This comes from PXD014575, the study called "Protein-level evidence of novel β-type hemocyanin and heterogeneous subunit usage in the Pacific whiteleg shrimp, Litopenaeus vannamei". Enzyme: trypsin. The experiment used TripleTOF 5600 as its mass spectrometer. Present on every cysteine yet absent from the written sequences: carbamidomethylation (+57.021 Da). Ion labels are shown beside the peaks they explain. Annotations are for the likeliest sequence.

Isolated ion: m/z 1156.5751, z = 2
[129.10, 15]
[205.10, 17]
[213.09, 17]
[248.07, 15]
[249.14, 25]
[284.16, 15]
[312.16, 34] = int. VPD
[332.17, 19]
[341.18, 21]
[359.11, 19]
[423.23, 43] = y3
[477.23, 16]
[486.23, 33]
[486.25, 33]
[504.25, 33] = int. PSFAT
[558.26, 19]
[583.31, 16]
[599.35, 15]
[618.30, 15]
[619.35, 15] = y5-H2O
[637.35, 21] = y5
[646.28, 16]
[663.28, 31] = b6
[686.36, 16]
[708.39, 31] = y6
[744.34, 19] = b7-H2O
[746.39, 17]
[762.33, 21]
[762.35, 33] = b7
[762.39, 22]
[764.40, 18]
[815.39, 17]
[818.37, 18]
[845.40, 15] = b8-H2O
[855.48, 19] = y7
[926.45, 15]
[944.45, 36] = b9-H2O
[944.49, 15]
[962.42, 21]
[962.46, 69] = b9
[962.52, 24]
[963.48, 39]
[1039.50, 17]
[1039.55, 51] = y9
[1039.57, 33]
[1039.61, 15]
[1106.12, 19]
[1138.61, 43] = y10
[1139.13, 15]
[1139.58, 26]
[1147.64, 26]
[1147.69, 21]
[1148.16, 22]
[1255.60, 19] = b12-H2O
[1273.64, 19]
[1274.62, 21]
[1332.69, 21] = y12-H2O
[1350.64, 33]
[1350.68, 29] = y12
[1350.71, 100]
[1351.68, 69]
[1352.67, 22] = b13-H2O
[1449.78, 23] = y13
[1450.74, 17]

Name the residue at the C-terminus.
Lysine, written K.

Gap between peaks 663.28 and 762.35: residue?
Taking the difference yields 99.07, in agreement with valine (V), residue mass 99.07.

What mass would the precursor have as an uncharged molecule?
Subtract 1.00728 from the m/z and multiply the result by 2: 2311.136 Da.

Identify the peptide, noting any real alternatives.
KCSESAVTVPDVPSFATLFEK
Probability correct: 99%

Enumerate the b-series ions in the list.
b6, b7 and b9.

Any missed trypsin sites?
1 missed, following K1.